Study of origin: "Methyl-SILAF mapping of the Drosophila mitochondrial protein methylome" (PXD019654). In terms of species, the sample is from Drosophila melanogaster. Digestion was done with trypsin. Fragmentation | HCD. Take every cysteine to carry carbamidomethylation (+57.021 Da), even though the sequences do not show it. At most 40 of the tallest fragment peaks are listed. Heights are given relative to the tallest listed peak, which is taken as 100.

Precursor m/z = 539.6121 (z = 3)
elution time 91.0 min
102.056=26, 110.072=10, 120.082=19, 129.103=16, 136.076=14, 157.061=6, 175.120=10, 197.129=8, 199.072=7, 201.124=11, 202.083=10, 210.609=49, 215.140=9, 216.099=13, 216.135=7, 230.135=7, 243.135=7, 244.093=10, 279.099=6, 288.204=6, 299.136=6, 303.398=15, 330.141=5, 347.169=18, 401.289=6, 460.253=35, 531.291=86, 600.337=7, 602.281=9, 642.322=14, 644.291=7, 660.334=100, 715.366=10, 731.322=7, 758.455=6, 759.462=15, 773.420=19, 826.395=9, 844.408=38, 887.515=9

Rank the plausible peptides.
* ISKEAADELEALRGD - very high, 99%

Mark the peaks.
102.056 -> immonium E, 201.124 -> b2, 215.140 -> int(EL-CO), 216.135 -> int(SK), 243.135 -> int(EL), 330.141 -> y3-NH3, 347.169 -> y3, 460.253 -> y4, 531.291 -> y5, 600.337 -> b6, 642.322 -> y6-H2O, 660.334 -> y6, 715.366 -> b7, 773.420 -> y7, 826.395 -> b8-H2O, 844.408 -> b8

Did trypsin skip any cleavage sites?
2; cleavage was missed after K3 and R13.

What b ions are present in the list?
b2, b6, b7 and b8.

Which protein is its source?
NADH dehydrogenase [ubiquinone] 1 beta subcomplex subunit 5, mitochondrial (ND-SGDH, Q9VTU2), residues 172 to 186.